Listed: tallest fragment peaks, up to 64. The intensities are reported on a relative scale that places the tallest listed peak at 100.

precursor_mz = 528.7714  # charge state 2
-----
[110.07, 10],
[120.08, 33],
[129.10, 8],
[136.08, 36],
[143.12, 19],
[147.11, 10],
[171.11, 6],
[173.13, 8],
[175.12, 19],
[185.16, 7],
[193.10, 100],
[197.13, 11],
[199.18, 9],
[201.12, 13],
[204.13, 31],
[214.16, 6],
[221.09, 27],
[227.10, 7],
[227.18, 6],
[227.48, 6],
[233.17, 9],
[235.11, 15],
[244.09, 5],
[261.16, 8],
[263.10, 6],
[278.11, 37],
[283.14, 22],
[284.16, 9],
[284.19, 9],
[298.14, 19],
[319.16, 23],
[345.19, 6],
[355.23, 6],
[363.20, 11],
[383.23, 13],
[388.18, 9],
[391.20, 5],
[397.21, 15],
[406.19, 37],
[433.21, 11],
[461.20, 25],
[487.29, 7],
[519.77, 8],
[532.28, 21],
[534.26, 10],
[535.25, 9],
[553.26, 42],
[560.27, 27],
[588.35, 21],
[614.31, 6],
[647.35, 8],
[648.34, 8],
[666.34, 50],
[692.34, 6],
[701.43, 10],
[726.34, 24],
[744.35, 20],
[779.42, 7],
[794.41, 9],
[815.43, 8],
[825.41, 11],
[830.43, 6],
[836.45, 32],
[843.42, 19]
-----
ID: GYGIIFSN[Deamidated]GK (99%)
PTMs: deamidation on N8
Molecular formula: C49H73N11O15
Intensity explained: 56%
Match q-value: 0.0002
Neutral mass: 1055.528 Da
Order taken from the database: G1-Y2
Fragment ions:
147.11 y1
204.13 y2
319.16 y3
406.19 y4
553.26 y5
666.34 y6
779.42 y7
836.45 y8
221.09 b2
278.11 b3
391.20 b4
129.10 y1-18
388.18 y4-18
535.25 y5-18
648.34 y6-18
193.10 a2
363.20 a4
519.77 precursor-18(2+)
143.12 int. GI-28
171.11 int. GI
233.17 int. IF-28
235.11 int. FS
261.16 int. IF
120.08 immonium F
136.08 immonium Y

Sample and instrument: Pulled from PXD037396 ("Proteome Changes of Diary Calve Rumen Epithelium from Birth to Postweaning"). The sample analysed here came from Bos taurus. Experimental condition: strain: Holstein; material: rumen epithelium. Proteolysis: trypsin. Acquired on Q Exactive HF with HCD.